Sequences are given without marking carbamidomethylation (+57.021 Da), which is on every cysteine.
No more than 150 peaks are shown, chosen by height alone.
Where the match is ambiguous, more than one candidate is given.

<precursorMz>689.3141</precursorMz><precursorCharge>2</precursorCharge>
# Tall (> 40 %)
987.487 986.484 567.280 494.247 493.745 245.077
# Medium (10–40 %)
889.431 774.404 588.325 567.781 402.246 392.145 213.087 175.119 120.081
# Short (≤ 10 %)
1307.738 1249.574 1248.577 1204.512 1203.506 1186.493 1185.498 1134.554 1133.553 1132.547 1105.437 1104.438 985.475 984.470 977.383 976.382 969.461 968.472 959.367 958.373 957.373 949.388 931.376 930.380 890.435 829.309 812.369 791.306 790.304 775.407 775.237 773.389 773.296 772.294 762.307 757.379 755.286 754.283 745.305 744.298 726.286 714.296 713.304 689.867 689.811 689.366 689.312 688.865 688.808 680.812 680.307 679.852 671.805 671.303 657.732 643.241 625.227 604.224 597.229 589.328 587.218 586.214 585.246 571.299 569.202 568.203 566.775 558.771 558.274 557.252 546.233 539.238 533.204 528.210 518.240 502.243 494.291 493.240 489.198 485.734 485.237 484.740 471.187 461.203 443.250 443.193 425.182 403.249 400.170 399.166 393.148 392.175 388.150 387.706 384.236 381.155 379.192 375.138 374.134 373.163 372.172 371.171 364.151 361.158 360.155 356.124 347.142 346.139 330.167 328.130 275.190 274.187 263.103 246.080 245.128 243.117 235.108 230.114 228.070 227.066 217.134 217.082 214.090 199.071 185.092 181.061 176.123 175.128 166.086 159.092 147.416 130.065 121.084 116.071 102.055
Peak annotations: y1 = 175.12; y2 = 274.19; y3 = 402.25; y4 = 588.33; y5 = 774.40; y5++ = 387.71; y6 = 889.43; y7 = 986.48; y7++ = 493.75; y8 = 1133.55; y8++ = 567.28; y9 = 1248.58; b2 = 245.08; b3 = 392.15; b4 = 489.20; b5 = 604.22; b6 = 790.30; b7 = 976.38; b8 = 1104.44; b9 = 1203.51; y3-H2O = 384.24; y4-NH3 = 571.30; y5-NH3 = 757.38; y5-NH3++ = 379.19; y7-H2O = 968.47; y7-NH3 = 969.46; y7-H2O++ = 484.74; y8-H2O++ = 558.27; b2-H2O = 227.07; b3-H2O = 374.13; b4-H2O = 471.19; b5-H2O = 586.21; b6-H2O = 772.29; b7-H2O = 958.37; b9-H2O = 1185.50; a1 = 102.06; a2 = 217.08; a3 = 364.15; a4 = 461.20; a6 = 762.31; precursor-H2O++ = 680.31; precursor++ = 689.31; int(PD-CO) = 185.09; int(PD) = 213.09; int(FP-CO) = 217.13; int(DF-CO) = 235.11; int(FP) = 245.13; int(DF) = 263.10; int(DFP) = 360.16; int(WW) = 373.16; int(PDW) = 399.17; int(FPDW) = 546.23; int(PDWW) = 585.25; int(PDWWQ) = 713.30; int(PDWWQV) = 812.37; immonium F = 120.08; immonium W = 159.09; immonium F 13C = 121.08; y1 13C = 176.12; int(PD) 13C = 214.09; b2-H2O 13C = 228.07; b2 13C = 246.08; y2 13C = 275.19; int(DFP) 13C = 361.16; b3-H2O 13C = 375.14; b3 13C = 393.15; int(PDW) 13C = 400.17; y3 13C = 403.25; y7++ 13C = 494.25; y8-H2O++ 13C = 558.77; y8++ 13C = 567.78; b5-H2O 13C = 587.22; y4 13C = 589.33; precursor-H2O++ 13C = 680.81; precursor++ 13C = 689.81; b6-H2O 13C = 773.30; y5 13C = 775.41; b6 13C = 791.31; y6 13C = 890.44; b7 13C = 977.38; y7 13C = 987.49; b8 13C = 1105.44; y8 13C = 1134.55; b9-H2O 13C = 1186.49; b9 13C = 1204.51; y9 13C = 1249.57
Suggested sequence: EDFPDWWQVR 0.99
Molecular formula: C65H84N16O18
Monoisotopic mass: 1376.6149 Da
Order taken from the database: none

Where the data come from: Conditions of this sample: run type: standard. Ions fragmented via HCD. No biological sample was used; the peptides were synthesised.